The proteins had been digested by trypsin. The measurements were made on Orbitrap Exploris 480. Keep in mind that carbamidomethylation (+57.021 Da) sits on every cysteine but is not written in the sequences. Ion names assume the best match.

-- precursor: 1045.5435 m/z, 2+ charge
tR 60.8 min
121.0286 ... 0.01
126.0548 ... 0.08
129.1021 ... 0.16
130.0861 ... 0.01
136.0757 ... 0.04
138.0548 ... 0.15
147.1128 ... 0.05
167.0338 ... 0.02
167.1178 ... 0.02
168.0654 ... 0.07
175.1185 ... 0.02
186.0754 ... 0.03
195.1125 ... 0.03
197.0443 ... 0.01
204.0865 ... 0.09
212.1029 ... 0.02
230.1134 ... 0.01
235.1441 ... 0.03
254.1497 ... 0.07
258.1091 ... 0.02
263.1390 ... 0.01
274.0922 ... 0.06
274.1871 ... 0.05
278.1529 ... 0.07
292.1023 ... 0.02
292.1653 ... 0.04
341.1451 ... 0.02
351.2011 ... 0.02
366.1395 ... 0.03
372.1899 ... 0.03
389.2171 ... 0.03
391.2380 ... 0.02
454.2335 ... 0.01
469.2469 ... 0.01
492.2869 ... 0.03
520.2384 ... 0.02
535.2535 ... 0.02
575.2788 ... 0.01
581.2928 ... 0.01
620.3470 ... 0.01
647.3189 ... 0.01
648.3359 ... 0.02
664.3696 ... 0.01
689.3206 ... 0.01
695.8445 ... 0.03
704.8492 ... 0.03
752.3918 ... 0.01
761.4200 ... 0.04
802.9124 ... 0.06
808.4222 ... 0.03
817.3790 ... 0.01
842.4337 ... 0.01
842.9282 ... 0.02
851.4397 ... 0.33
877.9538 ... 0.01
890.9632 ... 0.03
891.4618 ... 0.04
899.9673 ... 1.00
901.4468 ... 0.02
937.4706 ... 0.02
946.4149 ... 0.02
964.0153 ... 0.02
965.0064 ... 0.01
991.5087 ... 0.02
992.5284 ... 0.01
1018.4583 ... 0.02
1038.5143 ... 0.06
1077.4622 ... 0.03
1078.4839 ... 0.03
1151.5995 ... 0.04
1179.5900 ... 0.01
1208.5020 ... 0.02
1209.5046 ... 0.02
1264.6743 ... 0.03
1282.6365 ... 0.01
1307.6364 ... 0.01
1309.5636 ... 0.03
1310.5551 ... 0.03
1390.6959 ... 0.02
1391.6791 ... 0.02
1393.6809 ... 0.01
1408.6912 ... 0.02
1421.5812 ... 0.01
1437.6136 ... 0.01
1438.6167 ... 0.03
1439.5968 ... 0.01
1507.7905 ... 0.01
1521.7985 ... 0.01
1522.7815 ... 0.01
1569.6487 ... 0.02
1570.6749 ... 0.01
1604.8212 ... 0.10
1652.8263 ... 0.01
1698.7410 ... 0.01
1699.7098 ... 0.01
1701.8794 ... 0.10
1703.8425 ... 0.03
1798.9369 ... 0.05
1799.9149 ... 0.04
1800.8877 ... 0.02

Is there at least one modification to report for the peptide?
No, there is none to report.

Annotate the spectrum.
147.11 [y(1) +K] | 278.15 [y(2) +M] | 391.24 [y(3) +L] | 492.29 [y(4) +T] | 620.35 [y(5) +Q] | 808.42 [y(7) +ST] | 937.47 [y(8) +E] | 1038.51 [y(9) +T] | 1151.60 [y(10) +L] | 1264.67 [y(11) +L] | 1604.82 [y(14) +PNE] | 802.91 [y(14)^2] | 1701.88 [y(15) +P] | 851.44 [y(15)^2] | 1798.94 [y(16) +P] | 899.97 [y(16)^2] | 964.02 [y(17)^2 +K] | 292.17 [b(2) +YK] | 389.22 [b(3) +P] | 129.10 [y(1)-H2O] | 130.09 [y(1)-NH3] | 842.43 [y(15)-H2O^2] | 842.93 [y(15)-NH3^2] | 890.96 [y(16)-H2O^2] | 891.46 [y(16)-NH3^2] | 372.19 [b(3)-NH3] | 469.25 [b(4)-NH3] | 167.12 [internal-PP-CO] | 195.11 [internal-PP] | 212.10 [internal-PN] | 230.11 [internal-TQ] | 341.15 [internal-PNE] | 454.23 [internal-PNEL] | 535.25 [internal-PPPNE] | 648.34 [internal-PPPNEL] | 664.37 [internal-PPNELL] | 136.08 [Y immonium]

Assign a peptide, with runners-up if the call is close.
YKPPPNELLTESTQTLMK
Conf.: confident, 99%
Further peaks fit a co-eluting peptide: YVQEMQTMMEQNADDVR, charge 2, m/z 1044.44; its peaks: 175.12 [y(1)] | 263.14 [b(2)] | 274.19 [y(2)] | 520.24 [b(4)] | 575.28 [y(5)] | 689.32 [y(6)] | 817.38 [y(7)] | 1077.46 [y(9)] | 1208.50 [y(10)] | 1437.61 [y(12)]